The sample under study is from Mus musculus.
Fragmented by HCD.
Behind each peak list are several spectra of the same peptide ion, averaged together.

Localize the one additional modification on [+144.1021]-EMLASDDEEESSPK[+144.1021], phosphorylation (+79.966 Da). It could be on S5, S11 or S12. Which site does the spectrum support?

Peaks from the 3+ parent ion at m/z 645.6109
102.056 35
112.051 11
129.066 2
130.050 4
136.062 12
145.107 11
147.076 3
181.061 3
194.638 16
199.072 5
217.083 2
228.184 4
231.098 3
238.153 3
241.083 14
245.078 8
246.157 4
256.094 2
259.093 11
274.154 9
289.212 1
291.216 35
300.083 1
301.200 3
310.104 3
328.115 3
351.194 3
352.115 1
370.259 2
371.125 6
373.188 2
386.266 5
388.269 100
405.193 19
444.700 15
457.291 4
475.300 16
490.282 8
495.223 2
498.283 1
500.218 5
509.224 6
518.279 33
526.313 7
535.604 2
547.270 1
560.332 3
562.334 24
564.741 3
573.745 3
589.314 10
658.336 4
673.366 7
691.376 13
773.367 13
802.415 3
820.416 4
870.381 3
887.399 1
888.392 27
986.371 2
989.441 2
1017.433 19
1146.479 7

The peptide is [+144.1021]-EMLAS[+79.9663]DDEEESSPK[+144.1021]; the site is S5. The ion evidence from y_4 at 562.334, y_5 at 691.376 and y_6 at 820.416 matches a modified S5 and not a modification on S11. The ion evidence from y_3 at 475.300, y_4 at 562.334 and y_5 at 691.376 matches a modified S5 and not a modification on S12.

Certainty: 99%
Identified fragments: imm E at 102.056 | intact tag at 145.107 | y_2++ at 194.638 | ES-H2O internal at 199.072 | ES internal at 217.083 | EE-CO internal at 231.098 | y_3++ at 238.153 | EE-H2O internal at 241.083 | DE internal at 245.078 | a_1 at 246.157 | EE internal at 259.093 | b_1 at 274.154 | y_1 at 291.216 | y_2-H2O at 370.259 | y_2 at 388.269 | b_2 at 405.193 | y_3-H2O at 457.291 | y_3 at 475.300 | a_3 at 490.282 | b_3 at 518.279 | y_4 at 562.334 | b_4 at 589.314 | b_5-H3PO4 at 658.336 | y_5-H2O at 673.366 | y_5 at 691.376 | b_6-H3PO4 at 773.367 | y_6-H2O at 802.415 | y_6 at 820.416 | b_7-H3PO4 at 888.392 | b_7 at 986.371 | b_8-H3PO4 at 1017.433 | b_9-H3PO4 at 1146.479